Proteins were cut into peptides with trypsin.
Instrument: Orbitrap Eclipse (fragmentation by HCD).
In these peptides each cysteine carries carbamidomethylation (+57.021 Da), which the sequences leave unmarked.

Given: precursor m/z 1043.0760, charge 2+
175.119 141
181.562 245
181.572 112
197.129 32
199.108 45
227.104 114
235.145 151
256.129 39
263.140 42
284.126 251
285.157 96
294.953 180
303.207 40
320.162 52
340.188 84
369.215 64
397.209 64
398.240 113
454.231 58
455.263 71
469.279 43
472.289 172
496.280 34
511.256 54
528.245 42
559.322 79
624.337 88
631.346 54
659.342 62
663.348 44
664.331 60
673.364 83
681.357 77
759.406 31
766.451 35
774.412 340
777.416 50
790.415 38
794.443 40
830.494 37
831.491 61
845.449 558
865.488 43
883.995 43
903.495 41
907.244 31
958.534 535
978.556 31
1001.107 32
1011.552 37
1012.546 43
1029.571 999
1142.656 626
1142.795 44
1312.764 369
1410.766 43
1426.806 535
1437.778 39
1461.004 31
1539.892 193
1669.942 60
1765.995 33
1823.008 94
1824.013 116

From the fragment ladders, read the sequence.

Neutral precursor mass: 2084.137 Da, from m/z 1043.0760 at charge 2+.

y-ion ladder, read starting at the C-terminus, from H2O plus a proton (19.018):
y1 175.119: +156.101 = R
y ion 472.289: +297.170 = residues not identified by this step
y ion 559.322: +87.033 = S
y ion 673.364: +114.042 = N
y ion 774.412: +101.048 = T
y ion 845.449: +71.037 = A
y ion 958.534: +113.085 = L/I
y ion 1029.571: +71.037 = A
y ion 1142.656: +113.085 = L/I
y ion 1312.764: +170.108 = perhaps A + V, or G + L/I (order unknown)
y ion 1426.806: +114.042 = N
y ion 1539.892: +113.086 = L/I
y ion 1765.995: +226.103 = perhaps E + P (order unknown)
y ion 1823.008: +57.013 = G
Delta mass, final y ion to intact peptide (MH+): 262.14 = perhaps V + Y (order unknown)

For the b series, read from the N-terminus and start from a proton (1.007):
b2 263.140: +262.133 = perhaps V + Y (order unknown)
b3 320.162: +57.022 = G
b ion 659.342: +339.180 = residues not identified by this step

Combined: [262.133]G[226.103]LN[170.108]LALATNS[297.170]R. These steps give only the mass of each gap. Leu and Ile weigh the same, so both are written L.

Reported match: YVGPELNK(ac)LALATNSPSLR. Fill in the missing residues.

YV accounts for the 262.133 gap (calc. 262.132).
PE accounts for the 226.103 gap (calc. 226.095).
K(ac) accounts for the 170.108 gap (calc. 170.106).
PSL accounts for the 297.170 gap (calc. 297.169).
Peptide mass: 2084.127 Da (calculated).

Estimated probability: 0.99
What each peak is:
| m/z | ion |
|---|---|
| 175.119 | y(1) |
| 472.289 | y(4) |
| 559.322 | y(5) |
| 673.364 | y(6) |
| 774.412 | y(7) |
| 845.449 | y(8) |
| 958.534 | y(9) |
| 1029.571 | y(10) |
| 1142.656 | y(11) |
| 1312.764 | y(12) |
| 1426.806 | y(13) |
| 1539.892 | y(14) |
| 1765.995 | y(16) |
| 1823.008 | y(17) |
| 263.140 | b(2) |
| 320.162 | b(3) |
| 659.342 | b(6) |
| 455.263 | y(4)-NH3 |
| 1011.552 | y(10)-H2O |
| 1012.546 | y(10)-NH3 |
| 903.495 | y(17)-NH3++ |
| 528.245 | b(5)-H2O |
| 235.145 | a(2) |
| 631.346 | a(6) |
| 199.108 | internal PE-CO |
| 227.104 | internal PE |
| 284.126 | internal GPE |
| 285.157 | internal NK(ac) |
| 340.188 | internal PEL |
| 397.209 | internal GPEL |
| 398.240 | internal LNK(ac) |
| 454.231 | internal PELN |
| 469.279 | internal NK(ac)LA |
| 624.337 | internal PELNK(ac) |
| 1824.013 | y(17) M+1 |